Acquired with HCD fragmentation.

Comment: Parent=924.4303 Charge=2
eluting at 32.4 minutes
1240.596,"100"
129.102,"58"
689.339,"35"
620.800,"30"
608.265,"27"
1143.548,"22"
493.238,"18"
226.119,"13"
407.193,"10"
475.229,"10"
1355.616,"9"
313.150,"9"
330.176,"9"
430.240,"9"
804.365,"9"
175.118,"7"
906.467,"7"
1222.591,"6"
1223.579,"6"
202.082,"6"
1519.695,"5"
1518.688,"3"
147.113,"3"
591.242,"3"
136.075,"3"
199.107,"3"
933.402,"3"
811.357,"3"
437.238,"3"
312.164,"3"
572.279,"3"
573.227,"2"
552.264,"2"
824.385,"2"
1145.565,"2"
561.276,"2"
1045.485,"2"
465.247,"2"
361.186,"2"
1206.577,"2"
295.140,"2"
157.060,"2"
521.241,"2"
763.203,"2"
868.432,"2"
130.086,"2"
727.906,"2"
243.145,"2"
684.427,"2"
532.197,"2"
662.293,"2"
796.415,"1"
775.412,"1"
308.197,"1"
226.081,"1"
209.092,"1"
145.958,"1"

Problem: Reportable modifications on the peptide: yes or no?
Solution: The answer is no.

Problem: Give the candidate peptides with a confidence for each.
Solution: SNKYDPPLEDGAMPSAR - 99%

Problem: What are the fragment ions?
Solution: 1240.60 (y12+), 689.34 (y7+), 620.80 (y12++), 608.27 (b5+), 1143.55 (y11+), 493.24 (b4+), 407.19 (internal KYD), 475.23 (b4-H2O+), 1355.62 (y13+), 313.15 (b3-NH3+), 330.18 (b3+), 430.24 (y4+), 804.37 (y8+), 175.12 (y1+), 1222.59 (y12-H2O+), 1223.58 (y12-NH3+), 202.08 (b2+), 1519.70 (y14+ isotope), 1518.69 (y14+), 591.24 (b5-NH3+), 136.08 (imm Y), 933.40 (y9+), 437.24 (internal PPLE), 312.16 (b3-H2O+), 572.28 (y11++), 552.26 (internal PPLED), 561.28 (y5+), 465.25 (a4+), 243.15 (internal NK), 308.20 (internal PPL)